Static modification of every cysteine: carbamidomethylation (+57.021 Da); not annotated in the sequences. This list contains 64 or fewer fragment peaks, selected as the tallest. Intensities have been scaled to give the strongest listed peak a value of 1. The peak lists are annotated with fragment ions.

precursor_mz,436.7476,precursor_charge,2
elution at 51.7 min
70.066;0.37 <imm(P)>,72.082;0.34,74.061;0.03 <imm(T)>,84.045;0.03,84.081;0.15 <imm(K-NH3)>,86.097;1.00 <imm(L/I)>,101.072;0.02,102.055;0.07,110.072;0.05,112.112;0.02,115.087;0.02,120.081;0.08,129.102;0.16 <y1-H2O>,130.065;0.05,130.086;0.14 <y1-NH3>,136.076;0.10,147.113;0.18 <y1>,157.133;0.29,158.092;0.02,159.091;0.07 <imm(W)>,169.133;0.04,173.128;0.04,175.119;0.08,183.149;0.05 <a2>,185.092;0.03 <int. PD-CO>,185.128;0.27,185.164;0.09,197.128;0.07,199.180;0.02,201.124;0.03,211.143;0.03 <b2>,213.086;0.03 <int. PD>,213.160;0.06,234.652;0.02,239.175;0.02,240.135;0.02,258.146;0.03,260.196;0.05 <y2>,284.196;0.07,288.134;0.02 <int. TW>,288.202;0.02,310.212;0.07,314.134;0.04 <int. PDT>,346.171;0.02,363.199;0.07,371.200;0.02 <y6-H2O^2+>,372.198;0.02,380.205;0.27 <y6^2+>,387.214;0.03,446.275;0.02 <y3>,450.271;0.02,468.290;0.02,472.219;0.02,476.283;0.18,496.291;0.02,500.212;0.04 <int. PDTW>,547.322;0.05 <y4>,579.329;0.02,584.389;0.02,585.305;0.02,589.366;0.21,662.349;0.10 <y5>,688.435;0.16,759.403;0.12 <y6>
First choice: LPDTWLK, high
Modifications: none
Mass error: +0.3 ppm
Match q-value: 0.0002
Protein's organism: Myxococcus xanthus
Observed mass: 871.481 Da
Likely co-fragmented peptide: ALVLLSTR (2+, m/z 436.78): 175.119 y1, 185.128 b2, 284.196 b3, 363.199 y3, 476.283 y4, 589.366 y5, 688.435 y6

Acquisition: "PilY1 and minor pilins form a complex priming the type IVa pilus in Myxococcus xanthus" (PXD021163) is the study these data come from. The biological material was derived from Myxococcus xanthus DK 1622. Sample details: strain: DK1622 derivative. Proteins were subjected to digestion with trypsin. The mass spectrometer used for acquisition was Q Exactive.